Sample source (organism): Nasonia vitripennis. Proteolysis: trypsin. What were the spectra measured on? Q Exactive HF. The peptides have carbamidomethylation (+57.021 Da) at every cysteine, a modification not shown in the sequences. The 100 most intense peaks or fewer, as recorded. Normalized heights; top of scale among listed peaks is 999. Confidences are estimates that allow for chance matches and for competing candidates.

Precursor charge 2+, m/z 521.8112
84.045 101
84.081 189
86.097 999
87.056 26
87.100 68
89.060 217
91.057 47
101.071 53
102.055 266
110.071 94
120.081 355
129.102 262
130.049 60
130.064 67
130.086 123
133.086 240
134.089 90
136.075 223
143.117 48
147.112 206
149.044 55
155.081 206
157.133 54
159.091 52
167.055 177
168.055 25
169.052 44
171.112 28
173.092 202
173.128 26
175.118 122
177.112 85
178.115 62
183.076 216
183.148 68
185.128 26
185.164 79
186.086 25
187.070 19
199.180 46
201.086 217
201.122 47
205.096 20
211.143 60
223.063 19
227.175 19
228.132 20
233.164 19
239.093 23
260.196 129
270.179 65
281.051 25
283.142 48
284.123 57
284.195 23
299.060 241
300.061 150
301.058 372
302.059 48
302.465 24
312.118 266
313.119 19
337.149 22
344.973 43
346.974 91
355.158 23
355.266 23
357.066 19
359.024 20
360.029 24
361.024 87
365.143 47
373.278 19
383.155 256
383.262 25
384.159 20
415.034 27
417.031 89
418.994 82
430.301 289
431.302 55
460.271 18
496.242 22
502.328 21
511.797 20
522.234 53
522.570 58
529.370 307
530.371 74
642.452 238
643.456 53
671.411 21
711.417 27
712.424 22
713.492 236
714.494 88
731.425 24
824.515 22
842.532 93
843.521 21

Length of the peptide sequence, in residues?
The peptide is 10 residues long.

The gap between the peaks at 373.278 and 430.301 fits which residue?
Here the gap is 57.023, a match for glycine (G) with its residue mass of 57.021.

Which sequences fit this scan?
EAEALVGLLK (prob. 0.99)

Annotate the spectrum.
84.045 -> immonium E-18, 84.081 -> immonium K-17, 86.097 -> immonium L/I, 87.100 -> immonium L/I isotope, 102.055 -> a1, 129.102 -> y1-18, 130.086 -> y1-17, 143.117 -> int GL-28, 147.112 -> y1, 157.133 -> int AL-28, 171.112 -> int GL, 173.092 -> a2, 183.076 -> b2-18, 185.128 -> int AL, 199.180 -> int LL-28, 201.086 -> b2, 227.175 -> int LL, 260.196 -> y2, 270.179 -> int LVG, 284.195 -> int ALV, 312.118 -> b3-18, 313.119 -> b3-18 isotope, 355.266 -> y3-18, 373.278 -> y3, 383.155 -> b4-18, 383.262 -> int LVGL, 384.159 -> b4-18 isotope, 430.301 -> y4, 431.302 -> y4 isotope, 496.242 -> b5-18, 529.370 -> y5, 530.371 -> y5 isotope, 642.452 -> y6, 643.456 -> y6 isotope, 713.492 -> y7, 714.494 -> y7 isotope, 824.515 -> y8-18, 842.532 -> y8

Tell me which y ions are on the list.
y1, y2, y3, y4, y5, y6, y7 and y8.